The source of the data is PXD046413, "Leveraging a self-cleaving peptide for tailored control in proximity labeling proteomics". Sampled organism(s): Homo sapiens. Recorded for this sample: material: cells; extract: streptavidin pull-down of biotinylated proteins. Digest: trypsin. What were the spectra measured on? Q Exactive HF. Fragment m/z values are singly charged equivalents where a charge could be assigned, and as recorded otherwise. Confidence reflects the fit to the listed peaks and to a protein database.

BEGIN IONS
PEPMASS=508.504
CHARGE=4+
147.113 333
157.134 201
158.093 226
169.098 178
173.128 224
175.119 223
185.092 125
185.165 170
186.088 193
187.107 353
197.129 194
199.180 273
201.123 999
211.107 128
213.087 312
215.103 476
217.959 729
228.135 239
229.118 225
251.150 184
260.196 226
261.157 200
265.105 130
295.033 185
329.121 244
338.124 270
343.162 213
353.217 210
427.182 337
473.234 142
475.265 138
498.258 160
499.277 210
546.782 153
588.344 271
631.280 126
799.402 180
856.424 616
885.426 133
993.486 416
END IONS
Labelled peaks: 856.42 = y7, 215.10 = b2, 993.49 = y8, 187.11 = a2, 427.18 = int(PDVD), 147.11 = y1, 260.20 = y2, 343.16 = int(DIN), 799.40 = y6, 546.78 = y9++
Proposed peptide: VDINAPDVDVHGPDW[Trp->Kynurenin]HLK, doubtful, 35%